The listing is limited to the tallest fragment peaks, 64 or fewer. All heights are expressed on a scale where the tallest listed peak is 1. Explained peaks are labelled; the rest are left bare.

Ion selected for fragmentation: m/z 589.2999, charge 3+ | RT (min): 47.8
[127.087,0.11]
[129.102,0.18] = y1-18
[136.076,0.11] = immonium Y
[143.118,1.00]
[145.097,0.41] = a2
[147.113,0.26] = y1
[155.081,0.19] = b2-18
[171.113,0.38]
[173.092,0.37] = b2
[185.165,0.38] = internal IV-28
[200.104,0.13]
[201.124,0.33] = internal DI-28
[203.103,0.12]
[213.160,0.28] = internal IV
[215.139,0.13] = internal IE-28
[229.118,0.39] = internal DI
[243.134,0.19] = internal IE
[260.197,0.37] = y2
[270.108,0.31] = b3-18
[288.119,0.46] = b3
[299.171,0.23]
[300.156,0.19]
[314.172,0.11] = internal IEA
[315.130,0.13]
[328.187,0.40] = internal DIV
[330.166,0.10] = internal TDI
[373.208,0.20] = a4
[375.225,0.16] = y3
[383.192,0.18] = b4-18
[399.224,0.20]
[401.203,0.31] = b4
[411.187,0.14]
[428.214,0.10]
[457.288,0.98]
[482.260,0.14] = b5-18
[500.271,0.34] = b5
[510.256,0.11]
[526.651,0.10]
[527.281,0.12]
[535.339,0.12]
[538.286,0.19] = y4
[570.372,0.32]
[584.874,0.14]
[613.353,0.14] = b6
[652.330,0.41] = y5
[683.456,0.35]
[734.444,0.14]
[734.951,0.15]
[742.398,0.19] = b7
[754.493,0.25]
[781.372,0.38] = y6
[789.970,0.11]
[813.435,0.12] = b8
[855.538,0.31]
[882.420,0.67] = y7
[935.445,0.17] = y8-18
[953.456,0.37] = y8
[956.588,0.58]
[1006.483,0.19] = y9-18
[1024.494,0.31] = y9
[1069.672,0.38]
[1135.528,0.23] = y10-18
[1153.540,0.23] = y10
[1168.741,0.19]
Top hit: ATDIVIEAATENYDLK, confident, 99%
Mods: none | Calculated mass: 1764.8782 Da | Precursor mass error: -0.2 ppm | Bonds covered: 14 of 15 | Neutral mass: 1764.878 Da | Order taken from the database: A1-T2

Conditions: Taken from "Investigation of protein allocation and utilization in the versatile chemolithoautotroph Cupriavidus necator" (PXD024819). Source organism: Cupriavidus necator H16. Sample details: strain: H16 (DSM 428); genome: GCA_000009285.2; material: whole cells; setting: chemostat steady state; medium: minimal medium, ammonium limitation (fructose carbon source); dilution rate: 0.20 per hour. The peptides come from proteins digested with trypsin. Data were collected with HCD fragmentation on Q Exactive HF.